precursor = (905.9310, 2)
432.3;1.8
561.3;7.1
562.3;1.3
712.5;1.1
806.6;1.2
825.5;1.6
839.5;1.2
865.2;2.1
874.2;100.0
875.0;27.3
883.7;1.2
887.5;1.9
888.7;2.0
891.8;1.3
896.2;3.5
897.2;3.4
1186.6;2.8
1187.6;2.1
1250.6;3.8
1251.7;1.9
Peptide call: [TMT6plex]-MSTYLM[Oxidation]YDEGLSR, probability 90%
PTMs: a TMT 6/10/11-plex tag on the N-terminus and oxidation on M6 | Molecular formula: C75[13C]4H124N17[15N]O26S2 | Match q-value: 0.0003 | Precursor neutral mass: 1809.847 Da
Matched peaks:
y4: 432.3
y5: 561.3
y5 13C: 562.3
b5: 825.5
b8: 1250.6
b8 13C: 1251.7

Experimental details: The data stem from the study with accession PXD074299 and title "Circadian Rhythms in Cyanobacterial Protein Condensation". Sample organism: Synechococcus elongatus PCC 7942 = FACHB-805. Sample conditions: strain: PCC 7942; time: dawn; extract: insoluble pellet fraction. Cleavage enzyme: trypsin. Setup: Orbitrap Fusion Lumos, CID. Fragments were measured at unit resolution, so match them within 0.5 m/z.